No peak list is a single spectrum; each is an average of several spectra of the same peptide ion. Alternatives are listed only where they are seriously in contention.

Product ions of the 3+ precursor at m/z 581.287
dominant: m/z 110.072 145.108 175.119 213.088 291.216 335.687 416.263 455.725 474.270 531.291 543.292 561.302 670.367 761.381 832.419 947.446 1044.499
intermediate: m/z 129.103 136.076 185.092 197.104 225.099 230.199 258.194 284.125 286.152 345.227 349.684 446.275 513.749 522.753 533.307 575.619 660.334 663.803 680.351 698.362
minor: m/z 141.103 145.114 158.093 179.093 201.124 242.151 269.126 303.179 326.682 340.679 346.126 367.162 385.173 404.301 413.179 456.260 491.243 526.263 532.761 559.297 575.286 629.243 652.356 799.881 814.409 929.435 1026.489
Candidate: [+144.1021]-LSESHPDATEDLQR
Match confidence: 99%
PTMs: an iTRAQ 4-plex tag on the N-terminus
Theoretical neutral mass: 1740.8400 Da
Bonds covered: 13 of 13
Residues whose order the peaks leave open: none
Ion assignments:
ion	m/z
y1	175.12
y2	303.18
y3	416.26
y4	531.29
y5	660.33
y6	761.38
y7	832.42
y8	947.45
y9	1044.50
y9^2	522.75
b1	258.19
b2	345.23
b3	474.27
b4	561.30
b5	698.36
b5^2	349.68
b7^2	455.73
b8^2	491.24
b11^2	663.80
y1-17	158.09
y2-17	286.15
y7-18	814.41
y8-18	929.44
y9-18	1026.49
y9-18^2	513.75
b3-18	456.26
b4-18	543.29
b5-18	680.35
b5-18^2	340.68
b9-18^2	532.76
a1	230.20
a3	446.28
a4	533.31
a5	670.37
precursor-18^3	575.29
precursor-17^3	575.62
int(PD-28)	185.09
int(SH-28)	197.10
int(PD)	213.09
int(SH)	225.10
int(LQ)	242.15
int(PDA)	284.13
int(TED)	346.13
int(PDAT)	385.17
int(PDATED)	629.24
imm H	110.07
whole tag	145.11

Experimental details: The sample originates from Plasmodium falciparum. Fragmented by HCD.